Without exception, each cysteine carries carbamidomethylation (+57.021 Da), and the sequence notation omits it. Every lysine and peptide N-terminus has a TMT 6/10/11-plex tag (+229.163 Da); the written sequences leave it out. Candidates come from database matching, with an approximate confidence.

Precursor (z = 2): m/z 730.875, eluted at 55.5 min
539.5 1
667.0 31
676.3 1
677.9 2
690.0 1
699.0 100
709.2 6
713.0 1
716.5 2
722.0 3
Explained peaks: 722.0 precursor-H2O^2
Sequences that fit:
1. AAVTM(ox)FSSVM(ox)R (0.60)
Neutral mass: 1459.735 Da

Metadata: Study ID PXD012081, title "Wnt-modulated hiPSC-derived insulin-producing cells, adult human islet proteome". Source species: Homo sapiens. Recorded for this sample: run type: fraction series; material: hiPSC-derived pancreatic endocrine cells and adult pancreatic islets (mixed in TMT pool); extract: basic pH reversed-phase peptide fraction. Enzymatic digestion was performed using trypsin. Fragment spectra were generated by CID and measured on Orbitrap Fusion. The fragment scans are low resolution (about ±0.5 m/z).